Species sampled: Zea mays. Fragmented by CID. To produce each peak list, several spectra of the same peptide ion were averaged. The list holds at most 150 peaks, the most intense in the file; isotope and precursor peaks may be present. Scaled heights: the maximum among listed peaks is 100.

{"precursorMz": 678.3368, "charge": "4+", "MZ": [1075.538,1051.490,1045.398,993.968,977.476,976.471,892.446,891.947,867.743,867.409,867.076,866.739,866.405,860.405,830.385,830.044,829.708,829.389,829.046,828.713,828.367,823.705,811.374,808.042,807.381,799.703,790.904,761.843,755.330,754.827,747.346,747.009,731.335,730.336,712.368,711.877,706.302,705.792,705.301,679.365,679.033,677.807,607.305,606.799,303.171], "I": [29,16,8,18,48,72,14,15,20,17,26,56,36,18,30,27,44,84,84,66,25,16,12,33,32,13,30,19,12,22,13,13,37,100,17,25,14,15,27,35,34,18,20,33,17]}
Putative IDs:
1. ILSGTHDGM(ox)TTGTPIHVFVPNTDQR: near certain
Mods: oxidation on M9
Elemental formula: C116H184N34O39S
Theoretical neutral mass: 2709.3181 Da
Bond coverage: 14 of 24
Order not fixed by the main ion series: G4-T5, G8-M9, G12-T13, P14-I15, F18-V19, P20-D23, Q24-R25
Annotation:
- 730.336: y6
- 829.389: y23^3+ 2nd isotope
- 829.046: y23^3+ isotope
- 976.471: y8
- 828.713: y23^3+
- 866.739: y24^3+ isotope
- 977.476: y8 isotope
- 731.335: y6 isotope
- 866.405: y24^3+
- 606.799: y10^2+
- 790.904: y14^2+
- 1075.538: y9
- 867.076: y24^3+ 2nd isotope
- 711.877: y12^2+
- 607.305: y10^2+ isotope
- 993.968: y18^2+
- 867.409: y24^3+ 3rd isotope
- 712.368: y12^2+ isotope
- 303.171: y2
- 1051.490: y19^2+
- 891.947: y16^2+
- 892.446: y16^2+ isotope
- 747.009: y20^3+
- 799.703: y22^3+
- 747.346: y20^3+ isotope